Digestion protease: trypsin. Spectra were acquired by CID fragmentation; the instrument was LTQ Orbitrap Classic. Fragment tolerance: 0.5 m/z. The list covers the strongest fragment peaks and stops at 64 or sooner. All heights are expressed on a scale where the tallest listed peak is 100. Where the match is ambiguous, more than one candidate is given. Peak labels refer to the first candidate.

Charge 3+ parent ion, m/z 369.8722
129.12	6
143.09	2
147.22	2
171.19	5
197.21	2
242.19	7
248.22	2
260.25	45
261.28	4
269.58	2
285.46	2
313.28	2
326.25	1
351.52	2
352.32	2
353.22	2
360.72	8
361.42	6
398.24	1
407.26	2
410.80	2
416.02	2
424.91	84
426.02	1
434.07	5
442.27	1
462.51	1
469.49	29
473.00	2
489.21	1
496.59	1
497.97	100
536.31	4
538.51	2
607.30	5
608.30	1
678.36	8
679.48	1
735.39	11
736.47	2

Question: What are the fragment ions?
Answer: y2 +IK at 260.25; y7 2+ at 434.07; y8 2+ +A at 469.49; y9 2+ +G at 497.97; b2 +LG at 171.19; b8 2+ at 424.91; y1-H2O at 129.12

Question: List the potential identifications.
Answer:
- LGAAEKYDIK: near certain, 99%

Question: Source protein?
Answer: Small ribosomal subunit protein uS9 (rpsI, Q8A0Z5), residues 53 to 62.